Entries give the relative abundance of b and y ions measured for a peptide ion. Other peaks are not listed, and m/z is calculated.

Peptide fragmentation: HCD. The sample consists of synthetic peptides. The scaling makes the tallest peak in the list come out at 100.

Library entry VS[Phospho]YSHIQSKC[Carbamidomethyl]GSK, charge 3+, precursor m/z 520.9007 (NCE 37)
147.113  28 <y1+>
226.102  3 <y4++>
234.145  23 <y2+>
267.074  5 <b2+>
291.166  34 <y3+>
451.197  87 <y4+>
454.237  9 <y8++>
522.766  74 <y9++>
566.282  35 <y10++>
579.292  24 <y5+>
647.814  11 <y11++>
666.324  89 <y6+>
794.383  100 <y7+>
907.467  98 <y8+>
1044.526  19 <y9+>
1131.557  9 <y10+>

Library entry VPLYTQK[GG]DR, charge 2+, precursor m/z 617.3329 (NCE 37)
175.119  18 <y1+>
197.128  22 <b2+>
290.146  3 <y2+>
310.213  5 <b3+>
462.730  1 <y6++>
473.276  2 <b4+>
532.284  10 <y3+>
567.799  9 <y8++>
660.342  17 <y4+>
761.390  61 <y5+>
924.453  100 <y6+>
1037.537  60 <y7+>
1134.590  15 <y8+>

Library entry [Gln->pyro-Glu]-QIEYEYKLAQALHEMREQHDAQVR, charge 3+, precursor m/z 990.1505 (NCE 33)
175.119  32 <y1+>
225.123  19 <b2+>
274.187  2 <y2+>
354.166  57 <b3+>
402.246  2 <y3+>
473.283  85 <y4+>
517.229  36 <b4+>
569.789  4 <y9++>
588.310  6 <y5+>
635.309  23 <y10++>
646.272  24 <b5+>
699.831  10 <y11++>
725.369  7 <y6+>
768.360  24 <y12++>
809.335  4 <b6+>
824.902  13 <y13++>
853.427  7 <y7+>
860.421  29 <y14++>
915.940  9 <b15++>
924.450  35 <y15++>
959.969  95 <y16++>
982.470  7 <y8+>
1016.511  100 <y17++>
1050.514  17 <b8+>
1080.558  52 <y18++>
1121.551  5 <b9+>
1122.541  3 <b18++>
1162.090  38 <y19++>
1226.611  21 <y20++>
1248.584  8 <b20++>
1249.610  5 <b10+>
1308.143  4 <y21++>
1372.664  2 <y22++>

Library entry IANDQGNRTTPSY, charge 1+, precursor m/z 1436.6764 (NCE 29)
366.166  3 <y3+>
467.214  1 <y4+>
542.257  2 <b5+>
724.362  3 <y6+>
838.405  1 <y7+>
869.422  10 <b8+>
895.427  4 <y8+>
970.470  5 <b9+>
1023.485  100 <y9+>
1071.518  7 <b10+>
1138.512  4 <y10+>
1252.555  2 <y11+>
1255.603  5 <b12+>
1323.592  1 <y12+>

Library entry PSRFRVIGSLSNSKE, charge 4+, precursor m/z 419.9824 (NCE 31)
148.060  6 <y1+>
276.155  28 <y2+>
282.635  2 <y5++>
322.685  3 <b5++>
334.194  5 <b9+++>
363.187  15 <y3+>
400.900  3 <b11+++>
428.761  2 <b7++>
446.245  1 <y12+++>
457.272  17 <b8++>
477.230  17 <y4+>
500.788  100 <b9++>
510.623  1 <b14+++>
557.330  33 <b10++>
564.262  18 <y5+>
600.846  7 <b11++>
657.867  2 <b12++>

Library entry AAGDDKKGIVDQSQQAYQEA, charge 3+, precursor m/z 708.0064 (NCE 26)
143.081  4 <b2+>
200.103  4 <b3+>
219.098  17 <y2+>
315.130  3 <b4+>
347.156  15 <y3+>
430.157  5 <b5+>
478.264  6 <b10++>
510.219  7 <y4+>
535.777  3 <b11++>
558.252  2 <b6+>
599.807  2 <b12++>
643.323  5 <b13++>
707.352  17 <b14++>
771.381  36 <b15++>
806.900  100 <b16++>
856.452  5 <b9+>
888.432  60 <b17++>
952.461  50 <b18++>
955.521  6 <b10+>
1016.982  4 <b19++>
1198.606  3 <b12+>

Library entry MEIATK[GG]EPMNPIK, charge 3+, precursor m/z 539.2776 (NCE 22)
147.113  6 <y1+>
261.090  65 <b2+>
350.197  34 <y6++>
357.250  9 <y3+>
374.174  13 <b3+>
394.702  6 <b6++>
445.212  12 <b4+>
459.223  15 <b7++>
471.293  7 <y4+>
507.750  2 <b8++>
535.787  12 <y8++>
546.259  6 <b5+>
586.311  31 <y9++>
602.333  3 <y5+>
621.829  45 <y10++>
678.371  100 <y11++>
699.386  86 <y6+>
735.360  2 <b12++>
742.893  36 <y12++>
788.397  2 <b6+>
828.428  18 <y7+>
917.440  8 <b7+>
1070.566  2 <y8+>
1171.614  2 <y9+>

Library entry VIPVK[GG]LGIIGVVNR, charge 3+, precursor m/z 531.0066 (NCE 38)
175.119  11 <y1+>
213.160  13 <b2+>
289.162  6 <y2+>
388.230  21 <y3+>
411.266  2 <b7++>
487.299  14 <y4+>
524.350  3 <b9++>
544.320  100 <y5+>
591.870  4 <y10++>
657.404  39 <y6+>
689.930  10 <y12++>
770.488  9 <y7+>
827.510  57 <y8+>
940.594  41 <y9+>
1182.732  20 <y10+>
1281.800  3 <y11+>

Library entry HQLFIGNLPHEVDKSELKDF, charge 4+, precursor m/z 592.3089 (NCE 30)
166.086  76 <y1+>
263.642  4 <b4++>
266.125  38 <b2+>
281.113  11 <y2+>
348.695  4 <b6++>
369.687  4 <y6++>
379.209  20 <b3+>
409.208  11 <y3+>
433.735  7 <y7++>
481.909  40 <y12+++>
491.248  4 <y8++>
510.785  4 <b9++>
519.603  4 <y13+++>
522.292  18 <y4+>
526.277  56 <b4+>
576.625  13 <y15+++>
639.361  20 <b5+>
643.836  7 <b11++>
651.335  11 <y5+>
663.342  4 <y17+++>
673.833  22 <y11++>
693.370  11 <b12++>
696.041  9 <b18+++>
696.383  27 <b6+>
701.037  7 <y18+++>
722.359  100 <y12++>
734.383  11 <b19+++>
738.367  29 <y6+>
750.883  13 <b13++>
778.901  11 <y13++>
810.426  62 <b7+>
835.923  9 <y14++>
864.434  36 <y15++>
920.976  13 <y16++>
923.510  18 <b8+>

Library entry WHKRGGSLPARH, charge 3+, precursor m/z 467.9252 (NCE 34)
156.077  14 <y1+>
240.638  20 <y4++>
312.178  2 <y2+>
324.146  19 <b2+>
383.215  7 <y3+>
405.212  2 <b7++>
461.754  6 <b8++>
475.768  7 <y9++>
480.268  48 <y4+>
510.280  1 <b9++>
539.815  100 <y10++>
593.352  2 <y5+>
608.342  63 <b4+>
623.849  3 <b11++>
794.427  4 <y8+>
922.501  2 <b8+>

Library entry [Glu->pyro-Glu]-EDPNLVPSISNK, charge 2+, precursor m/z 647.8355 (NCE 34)
147.113  6 <y1+>
261.156  6 <y2+>
323.182  1 <y6++>
324.119  4 <b3+>
348.188  19 <y3+>
438.162  62 <b4+>
461.272  6 <y4+>
534.806  2 <y10++>
548.304  5 <y5+>
551.246  40 <b5+>
645.357  100 <y6+>
744.425  23 <y7+>
857.509  4 <y8+>
971.552  2 <y9+>

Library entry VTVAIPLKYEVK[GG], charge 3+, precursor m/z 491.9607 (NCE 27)
201.123  48 <b2+>
261.156  29 <y1+>
300.192  3 <b3+>
360.224  10 <y2+>
371.229  13 <b4+>
484.313  5 <b5+>
489.267  1 <y3+>
495.785  100 <y7++>
552.327  17 <y8++>
581.366  3 <b6+>
587.845  2 <y9++>
637.379  5 <y10++>
652.330  5 <y4+>
687.903  3 <y11++>
780.425  9 <y5+>
893.509  5 <y6+>
990.562  87 <y7+>
1103.646  4 <y8+>
1114.651  4 <b10+>
1174.683  5 <y9+>